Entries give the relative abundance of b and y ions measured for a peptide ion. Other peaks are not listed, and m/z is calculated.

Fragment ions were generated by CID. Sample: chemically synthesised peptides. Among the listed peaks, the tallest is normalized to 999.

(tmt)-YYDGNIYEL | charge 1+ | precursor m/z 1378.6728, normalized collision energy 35
393.234,20 "b1";556.297,90 "b2";
671.324,849 "b3";728.345,60 "b4";
842.388,589 "b5";955.472,729 "b6";
986.447,20 "y8";1118.536,609 "b7";
1247.578,999 "b8"

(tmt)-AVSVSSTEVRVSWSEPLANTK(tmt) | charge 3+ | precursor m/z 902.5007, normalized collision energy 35
301.207,88 "b1";376.276,162 "y1";
400.276,103 "b2";436.774,29 "y6^2+";
477.323,103 "y2";487.308,88 "b3";
544.811,15 "y8^2+";586.376,103 "b4";
591.366,103 "y3";623.354,88 "b10^2+";
637.851,29 "y9^2+";662.403,118 "y4";
672.888,44 "b11^2+";673.408,103 "b5";
716.404,88 "b12^2+";730.901,29 "y11^2+";
760.440,44 "b6";775.488,59 "y5";
808.952,59 "y12^2+";809.444,73 "b13^2+";
852.960,206 "b14^2+";858.486,999 "y13^2+";
861.488,132 "b7";872.540,543 "y6";
917.481,279 "b15^2+";966.007,59 "b16^2+";
973.531,73 "y15^2+";990.531,294 "b8";
1001.583,59 "y7";1017.047,88 "y16^2+";
1022.549,132 "b17^2+";1058.068,118 "b18^2+";
1060.563,220 "y17^2+";1088.615,103 "y8";
1089.599,103 "b9";1110.097,103 "y18^2+";
1115.089,176 "b19^2+";1153.613,191 "y19^2+";
1165.613,29 "b20^2+";1203.147,382 "y20^2+";
1245.700,29 "b10";1274.694,911 "y9";
1344.768,29 "b11";1361.726,59 "y10";
1431.800,15 "b12";1460.795,29 "y11";
1617.880,15 "b13";1833.954,29 "b15"

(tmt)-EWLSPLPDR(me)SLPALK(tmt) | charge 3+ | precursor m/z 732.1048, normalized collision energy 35
359.213,260 "b1";376.276,240 "y1";
385.771,10 "y5^2+";489.360,160 "y2";
514.345,969 "y7^2+";545.292,350 "b2";
560.397,90 "y3";571.858,10 "y8^2+";
620.385,140 "y9^2+";657.450,999 "y4";
658.376,619 "b3";669.374,140 "b9^2+";
676.927,70 "y10^2+";712.890,170 "b10^2+";
725.453,170 "y11^2+";745.408,350 "b4";
768.969,420 "y12^2+";769.432,430 "b11^2+";
770.534,180 "y5";817.959,30 "b12^2+";
825.511,500 "y13^2+";842.461,20 "b5";
853.477,170 "b13^2+";857.566,230 "y6";
910.019,160 "b14^2+";918.551,999 "y14^2+";
955.545,480 "b6";1027.682,30 "y7";
1167.625,400 "b8";1239.762,20 "y9";
1449.899,20 "y11";1536.931,10 "y12";
1537.858,30 "b11"

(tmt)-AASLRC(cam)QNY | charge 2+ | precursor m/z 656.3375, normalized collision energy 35
296.124,116 "y2";301.207,581 "b1";
364.734,441 "b5^2+";370.661,46 "y5^2+";
372.244,488 "b2";424.183,70 "y3";
427.203,70 "y6^2+";444.750,349 "b6^2+";
459.276,488 "b3";470.719,163 "y7^2+";
506.237,70 "y8^2+";508.779,697 "b7^2+";
572.361,767 "b4";584.213,232 "y4";
728.462,232 "b5";740.314,186 "y5";
853.398,209 "y6";888.492,70 "b6";
940.431,558 "y7";1011.468,999 "y8";
1016.551,116 "b7";1130.594,46 "b8"

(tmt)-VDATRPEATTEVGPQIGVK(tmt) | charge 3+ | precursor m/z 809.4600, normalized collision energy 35
329.239,89 "b1";376.276,366 "y1";
387.258,44 "y5^2+";435.784,133 "y6^2+";
444.266,233 "b2";464.295,67 "y7^2+";
475.344,166 "y2";499.777,211 "b7^2+";
513.829,44 "y8^2+";515.303,55 "b3";
532.366,677 "y3";535.296,44 "b8^2+";
578.350,33 "y9^2+";616.350,33 "b4";
628.874,133 "y10^2+";636.343,122 "b10^2+";
645.450,255 "y4";679.398,155 "y11^2+";
700.865,377 "b11^2+";714.917,44 "y12^2+";
750.399,444 "b12^2+";772.451,200 "b5";
773.508,211 "y5";778.910,999 "b13^2+";
779.438,411 "y13^2+";827.436,55 "b14^2+";
869.504,44 "b6";870.561,311 "y6";
891.465,666 "b15^2+";906.015,22 "y15^2+";
927.582,577 "y7";948.007,411 "b16^2+";
956.539,111 "y16^2+";976.518,355 "b17^2+";
992.057,355 "y17^2+";998.547,33 "b7";
1026.651,289 "y8";1049.571,211 "y18^2+";
1069.584,78 "b8";1155.693,55 "y9";
1256.741,22 "y10";1357.789,33 "y11";
1400.722,55 "b11";1428.826,22 "y12";
1499.790,67 "b12";1556.812,78 "b13";
1557.869,78 "y13"

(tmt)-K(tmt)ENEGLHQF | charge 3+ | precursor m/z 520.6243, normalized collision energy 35
294.145,86 "y2";358.739,86 "b2^2+";
415.760,29 "b3^2+";431.204,57 "y3";
480.282,114 "b4^2+";508.792,86 "b5^2+";
565.335,999 "b6^2+";633.864,770 "b7^2+";
697.893,29 "b8^2+";1129.662,29 "b6"

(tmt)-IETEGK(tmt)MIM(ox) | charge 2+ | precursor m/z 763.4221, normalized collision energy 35
343.254,74 "b1";472.297,185 "b2";
558.837,185 "b6^2+";573.345,37 "b3";
624.357,555 "b7^2+";680.899,999 "b8^2+";
702.387,222 "b4";824.457,148 "y5";
953.500,37 "y6";1054.547,111 "y7";
1183.590,111 "y8"

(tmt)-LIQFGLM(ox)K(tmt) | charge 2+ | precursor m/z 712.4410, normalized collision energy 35
343.254,919 "b1";376.276,649 "y1";
420.746,30 "y5^2+";456.338,879 "b2";
523.311,170 "y2";541.318,50 "y7^2+";
584.397,999 "b3";636.395,130 "y3";
693.417,480 "y4";731.465,500 "b4";
788.487,280 "b5";840.485,470 "y5";
901.571,400 "b6";968.544,430 "y6";
1048.606,190 "b7";1081.628,539 "y7"

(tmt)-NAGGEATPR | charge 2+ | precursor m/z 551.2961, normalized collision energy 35
175.119,70 "y1";272.172,110 "y2";
287.153,20 "y5^2+";344.213,100 "b1";
373.219,30 "y3";415.250,160 "b2";
444.257,460 "y4";472.272,90 "b3";
529.293,999 "b4";573.299,20 "y5";
630.321,170 "y6";658.336,509 "b5";
687.342,120 "y7";729.373,150 "b6";
758.379,190 "y8";830.421,360 "b7";
927.473,60 "b8"

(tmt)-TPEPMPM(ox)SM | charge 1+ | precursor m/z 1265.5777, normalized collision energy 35
481.179,300 "y4";557.313,450 "b3";
612.219,10 "y5";654.366,40 "b4";
709.272,390 "y6";785.406,769 "b5";
838.314,20 "y7";882.459,30 "b6";
935.367,999 "y8";1029.495,100 "b7";
1116.527,140 "b8"

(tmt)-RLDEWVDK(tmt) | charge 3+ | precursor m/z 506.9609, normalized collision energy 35
193.639,60 "b1^2+";250.181,10 "b2^2+";
295.689,10 "y3^2+";307.695,999 "b3^2+";
372.216,260 "b4^2+";376.276,370 "y1";
386.271,20 "b1";453.250,10 "y5^2+";
465.256,210 "b5^2+";491.303,440 "y2";
499.355,20 "b2";514.790,50 "b6^2+";
572.303,330 "b7^2+";590.371,200 "y3";
614.382,40 "b3";743.425,20 "b4";
776.450,150 "y4";905.493,210 "y5";
929.504,30 "b5"

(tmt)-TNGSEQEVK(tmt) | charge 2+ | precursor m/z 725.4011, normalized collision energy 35
331.218,132 "b1";366.726,24 "y4^2+";
376.276,662 "y1";445.261,217 "b2";
475.344,999 "y2";502.282,108 "b3";
503.274,60 "y7^2+";560.296,12 "y8^2+";
589.314,337 "b4";604.387,337 "y3";
718.357,313 "b5";732.445,265 "y4";
846.415,385 "b6";861.488,156 "y5";
948.520,277 "y6";975.458,879 "b7";
1005.541,397 "y7";1074.526,638 "b8";
1119.584,349 "y8"

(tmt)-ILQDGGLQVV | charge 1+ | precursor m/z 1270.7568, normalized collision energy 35
456.338,70 "b2";584.397,120 "b3";
699.424,709 "b4";756.445,80 "b5";
813.467,230 "b6";815.426,10 "y8";
926.551,430 "b7";928.510,40 "y9";
1054.609,969 "b8";1153.678,999 "b9"

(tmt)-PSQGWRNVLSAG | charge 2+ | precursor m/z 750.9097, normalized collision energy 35
414.255,212 "b2";471.261,197 "b6^2+";
480.257,91 "y9^2+";528.283,333 "b7^2+";
542.314,151 "b3";544.286,30 "y10^2+";
560.304,91 "y6";577.817,666 "b8^2+";
587.802,30 "y11^2+";599.335,121 "b4";
634.359,999 "b9^2+";677.875,711 "b10^2+";
713.394,863 "b11^2+";716.405,91 "y7";
785.414,182 "b5";902.484,61 "y8";
941.515,61 "b6";959.506,227 "y9";
1055.558,15 "b7";1087.564,76 "y10";
1154.627,61 "b8";1174.596,91 "y11";
1267.711,76 "b9"